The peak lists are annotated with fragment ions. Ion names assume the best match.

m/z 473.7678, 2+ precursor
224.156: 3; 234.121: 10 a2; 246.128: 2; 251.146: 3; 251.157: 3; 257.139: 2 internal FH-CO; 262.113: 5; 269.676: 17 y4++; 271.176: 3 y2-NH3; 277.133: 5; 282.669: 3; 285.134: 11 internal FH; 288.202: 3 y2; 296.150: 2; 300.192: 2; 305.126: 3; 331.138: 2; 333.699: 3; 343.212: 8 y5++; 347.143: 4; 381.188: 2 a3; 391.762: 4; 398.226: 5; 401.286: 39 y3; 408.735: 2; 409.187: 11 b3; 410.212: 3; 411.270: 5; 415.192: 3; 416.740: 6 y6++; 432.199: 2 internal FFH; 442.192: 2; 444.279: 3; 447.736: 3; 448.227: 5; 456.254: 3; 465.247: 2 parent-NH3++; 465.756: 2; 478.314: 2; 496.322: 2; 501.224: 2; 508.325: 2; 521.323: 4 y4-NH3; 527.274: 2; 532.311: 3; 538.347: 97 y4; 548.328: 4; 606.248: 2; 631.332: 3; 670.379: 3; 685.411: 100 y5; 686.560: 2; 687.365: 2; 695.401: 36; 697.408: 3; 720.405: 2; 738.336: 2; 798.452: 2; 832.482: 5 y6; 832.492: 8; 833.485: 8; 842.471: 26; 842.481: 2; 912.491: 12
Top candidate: NFFHLLR
Estimated confidence: secure, 98%
Theoretical neutral mass: 945.5185 Da
Precursor error: +2.7 ppm
Intensity explained: 61%
Bond coverage: 5 of 6
Termini: one end was not made by the enzyme

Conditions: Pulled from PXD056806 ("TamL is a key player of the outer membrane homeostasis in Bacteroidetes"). The sample originates from Flavobacterium johnsoniae. Experimental condition: medium: CYE medium. The proteins were cleaved with trypsin. Tandem mass spectra were obtained on timsTOF Pro.